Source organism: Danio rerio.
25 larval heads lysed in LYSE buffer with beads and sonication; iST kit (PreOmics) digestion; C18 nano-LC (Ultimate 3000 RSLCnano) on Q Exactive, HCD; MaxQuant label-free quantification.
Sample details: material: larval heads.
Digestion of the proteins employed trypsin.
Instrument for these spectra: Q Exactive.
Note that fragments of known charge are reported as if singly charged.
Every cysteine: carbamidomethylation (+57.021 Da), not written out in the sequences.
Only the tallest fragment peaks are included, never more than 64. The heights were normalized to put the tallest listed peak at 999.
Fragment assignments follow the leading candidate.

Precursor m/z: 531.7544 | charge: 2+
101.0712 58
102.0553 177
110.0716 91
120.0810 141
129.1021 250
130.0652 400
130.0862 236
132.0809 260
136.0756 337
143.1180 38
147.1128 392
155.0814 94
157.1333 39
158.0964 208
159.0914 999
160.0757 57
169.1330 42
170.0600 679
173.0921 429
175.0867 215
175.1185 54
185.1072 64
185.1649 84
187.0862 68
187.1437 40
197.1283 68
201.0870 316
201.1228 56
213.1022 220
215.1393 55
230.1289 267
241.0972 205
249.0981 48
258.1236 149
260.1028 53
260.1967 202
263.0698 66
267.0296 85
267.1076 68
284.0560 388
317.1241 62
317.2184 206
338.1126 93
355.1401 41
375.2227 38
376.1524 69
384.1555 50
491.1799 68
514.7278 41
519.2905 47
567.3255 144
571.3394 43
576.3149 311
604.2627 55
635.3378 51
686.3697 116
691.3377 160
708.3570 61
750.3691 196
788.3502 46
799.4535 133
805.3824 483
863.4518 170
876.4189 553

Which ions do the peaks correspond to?
y(1) at 147.11 | y(2) at 260.20 | y(3) at 317.22 | y(4) at 519.29 | y(5) at 576.31 | y(6) at 691.34 | y(7) at 805.38 | y(8) at 876.42 | b(2) at 258.12 | y(1)-H2O at 129.10 | y(1)-NH3 at 130.09 | y(7)-NH3 at 788.35 | b(3)-NH3 at 355.14 | a(2) at 230.13 | GW(ox)G internal at 317.12 | Imm-W at 159.09

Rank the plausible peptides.
WANDGW(ox)GLK (90%)

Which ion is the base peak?
The signal at m/z 159.0914 corresponds to Imm-W, namely the immonium ion of tryptophan.

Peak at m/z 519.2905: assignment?
At m/z 519.2905 the ion is y(4), which denotes the last 4 residues (WGLK), charge 1+.